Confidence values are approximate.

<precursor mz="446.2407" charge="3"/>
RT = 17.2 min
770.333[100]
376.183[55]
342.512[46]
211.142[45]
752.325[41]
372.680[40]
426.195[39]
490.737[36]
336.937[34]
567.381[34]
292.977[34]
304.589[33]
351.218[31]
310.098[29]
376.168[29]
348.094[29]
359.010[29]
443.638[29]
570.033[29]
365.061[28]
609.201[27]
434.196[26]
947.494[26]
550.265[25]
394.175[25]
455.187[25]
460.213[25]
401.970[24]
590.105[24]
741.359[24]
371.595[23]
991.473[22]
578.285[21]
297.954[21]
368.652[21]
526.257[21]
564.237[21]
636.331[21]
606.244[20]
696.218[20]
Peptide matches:
1. [Gln->pyro-Glu]-QDTQGKEPIIPK 85%
Intensity explained: 22%
Bonds covered: 3 of 11
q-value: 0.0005
Neutral mass: 1335.700 Da
Annotated peaks:
770.333[100] "b7"
376.183[55] "?"
342.512[46] "?"
211.142[45] "?"
752.325[41] "b7-H2O"
372.680[40] "?"
426.195[39] "?"
490.737[36] "b9 2+"
336.937[34] "?"
567.381[34] "y5"
292.977[34] "?"
304.589[33] "?"
351.218[31] "?"
310.098[29] "b3-H2O"
376.168[29] "?"
348.094[29] "?"
359.010[29] "?"
443.638[29] "?"
570.033[29] "?"
365.061[28] "?"
609.201[27] "?"
434.196[26] "b8 2+"
947.494[26] "?"
550.265[25] "?"
394.175[25] "?"
455.187[25] "?"
460.213[25] "?"
401.970[24] "?"
590.105[24] "?"
741.359[24] "?"
371.595[23] "?"
991.473[22] "?"
578.285[21] "?"
297.954[21] "?"
368.652[21] "?"
526.257[21] "?"
564.237[21] "?"
636.331[21] "?"
606.244[20] "?"
696.218[20] "?"

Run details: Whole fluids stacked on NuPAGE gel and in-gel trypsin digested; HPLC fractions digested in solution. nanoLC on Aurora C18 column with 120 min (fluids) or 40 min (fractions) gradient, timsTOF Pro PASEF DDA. Cleaved with trypsin. The peptides were measured on timsTOF Pro.